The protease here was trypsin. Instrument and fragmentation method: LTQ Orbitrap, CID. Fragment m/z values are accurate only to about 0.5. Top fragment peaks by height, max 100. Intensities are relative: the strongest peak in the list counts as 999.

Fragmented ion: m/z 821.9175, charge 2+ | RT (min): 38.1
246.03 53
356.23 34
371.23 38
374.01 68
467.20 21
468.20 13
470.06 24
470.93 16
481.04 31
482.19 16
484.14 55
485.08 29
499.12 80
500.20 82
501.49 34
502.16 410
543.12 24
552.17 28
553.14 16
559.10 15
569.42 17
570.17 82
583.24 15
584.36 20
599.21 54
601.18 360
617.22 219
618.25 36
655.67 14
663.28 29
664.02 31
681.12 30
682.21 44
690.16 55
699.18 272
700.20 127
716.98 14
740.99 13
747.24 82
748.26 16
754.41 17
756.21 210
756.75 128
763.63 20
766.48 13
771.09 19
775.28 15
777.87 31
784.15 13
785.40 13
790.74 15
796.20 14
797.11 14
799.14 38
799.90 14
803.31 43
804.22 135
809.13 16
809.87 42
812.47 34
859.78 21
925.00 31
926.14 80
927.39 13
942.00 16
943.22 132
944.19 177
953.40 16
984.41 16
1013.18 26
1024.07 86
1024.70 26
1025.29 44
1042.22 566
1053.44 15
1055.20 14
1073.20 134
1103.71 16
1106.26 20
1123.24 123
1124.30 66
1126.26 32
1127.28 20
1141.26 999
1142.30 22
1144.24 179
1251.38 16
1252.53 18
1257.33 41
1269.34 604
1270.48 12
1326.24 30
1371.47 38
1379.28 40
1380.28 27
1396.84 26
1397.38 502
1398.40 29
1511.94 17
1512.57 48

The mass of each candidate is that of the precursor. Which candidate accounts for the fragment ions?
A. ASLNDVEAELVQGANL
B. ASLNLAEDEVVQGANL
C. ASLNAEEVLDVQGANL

Answer: B

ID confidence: very strong, 99%
Identified fragments:
246.03 → y2
374.01 → y4
502.16 → y5
601.18 → y6
944.19 → y9
1073.20 → y10
1144.24 → y11
1257.33 → y12
1371.47 → y13
499.12 → b5
570.17 → b6
699.18 → b7
943.22 → b9
1042.22 → b10
1141.26 → b11
1269.34 → b12
1397.38 → b14
484.14 → y5-H2O
1126.26 → y11-H2O
481.04 → b5-H2O
552.17 → b6-H2O
681.12 → b7-H2O
1123.24 → b11-H2O
1142.30 → b11 M+1
1270.48 → b12 M+1
1398.40 → b14 M+1